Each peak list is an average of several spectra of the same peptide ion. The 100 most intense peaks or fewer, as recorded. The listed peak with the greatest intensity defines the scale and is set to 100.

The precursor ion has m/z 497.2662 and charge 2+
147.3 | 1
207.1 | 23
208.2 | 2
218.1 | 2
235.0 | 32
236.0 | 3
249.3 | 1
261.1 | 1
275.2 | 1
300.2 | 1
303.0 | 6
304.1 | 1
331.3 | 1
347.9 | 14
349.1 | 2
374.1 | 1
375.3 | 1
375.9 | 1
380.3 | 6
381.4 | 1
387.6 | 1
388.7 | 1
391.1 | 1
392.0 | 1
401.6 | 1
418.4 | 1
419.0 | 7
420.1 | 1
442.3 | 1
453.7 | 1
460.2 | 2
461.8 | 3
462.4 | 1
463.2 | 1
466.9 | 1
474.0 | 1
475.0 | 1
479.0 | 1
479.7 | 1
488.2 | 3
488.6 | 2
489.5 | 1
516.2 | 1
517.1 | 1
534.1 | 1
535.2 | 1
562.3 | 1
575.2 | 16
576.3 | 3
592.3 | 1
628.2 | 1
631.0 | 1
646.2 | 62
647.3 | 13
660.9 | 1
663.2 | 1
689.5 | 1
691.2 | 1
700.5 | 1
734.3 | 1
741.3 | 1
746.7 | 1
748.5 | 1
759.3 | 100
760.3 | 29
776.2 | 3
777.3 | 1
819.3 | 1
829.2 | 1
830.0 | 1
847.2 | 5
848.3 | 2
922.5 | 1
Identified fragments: 207.1 [a2]; 235.0 [b2]; 347.9 [b3]; 380.3 [y7 2+]; 419.0 [b4]; 420.1 [b4 isotope]; 460.2 [y4]; 461.8 [y8 2+]; 488.2 [p-H2O 2+]; 575.2 [y5]; 576.3 [y5 isotope]; 646.2 [y6]; 647.3 [y6 isotope]; 759.3 [y7]; 760.3 [y7 isotope]; 776.2 [b7]; 777.3 [b7 isotope]; 847.2 [b8]; 848.3 [b8 isotope]
Candidates: {"AYLADEIAK": "99%"}
Mods: none
Chemical formula: C45H72N10O15
Monoisotopic mass: 992.5179 Da
Intensity explained: 89%
Bonds covered: 7 of 8

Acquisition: Sampled organism(s): Escherichia coli. Method used for fragmentation: CID. Fragment m/z values are accurate only to about 0.5.